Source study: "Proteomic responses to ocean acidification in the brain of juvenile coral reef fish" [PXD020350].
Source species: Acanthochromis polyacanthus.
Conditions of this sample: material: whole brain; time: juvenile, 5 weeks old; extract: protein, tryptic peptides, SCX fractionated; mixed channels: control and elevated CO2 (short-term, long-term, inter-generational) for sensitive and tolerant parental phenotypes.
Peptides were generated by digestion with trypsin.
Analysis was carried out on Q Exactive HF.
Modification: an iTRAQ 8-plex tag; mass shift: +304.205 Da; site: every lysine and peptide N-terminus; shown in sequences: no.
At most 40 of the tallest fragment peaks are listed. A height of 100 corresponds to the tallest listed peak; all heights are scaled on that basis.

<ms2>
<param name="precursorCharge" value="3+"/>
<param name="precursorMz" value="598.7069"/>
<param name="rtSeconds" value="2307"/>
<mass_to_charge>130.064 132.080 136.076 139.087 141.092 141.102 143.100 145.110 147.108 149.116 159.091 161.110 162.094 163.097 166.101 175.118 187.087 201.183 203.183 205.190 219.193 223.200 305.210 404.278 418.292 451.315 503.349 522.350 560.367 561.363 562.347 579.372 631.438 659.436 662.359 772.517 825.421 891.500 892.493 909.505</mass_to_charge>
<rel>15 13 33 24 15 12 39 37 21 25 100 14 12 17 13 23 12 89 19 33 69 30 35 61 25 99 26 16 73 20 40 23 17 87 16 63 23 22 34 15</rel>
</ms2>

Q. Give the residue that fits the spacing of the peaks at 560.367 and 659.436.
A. Observed difference: 99.069. Matching residue: valine (V). Residue mass: 99.068.

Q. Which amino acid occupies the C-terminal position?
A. K, lysine.

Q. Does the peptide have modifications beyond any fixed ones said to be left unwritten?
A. Nope.

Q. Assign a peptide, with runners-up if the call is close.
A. VVGVLLGSWQK (secure)

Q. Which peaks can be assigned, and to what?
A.
451.315  y1
579.372  y2
909.505  y5
404.278  b1
503.349  b2
560.367  b3
659.436  b4
772.517  b5
561.363  y2-H2O
562.347  y2-NH3
891.500  y5-H2O
631.438  a4
159.091  immonium W
305.210  intact tag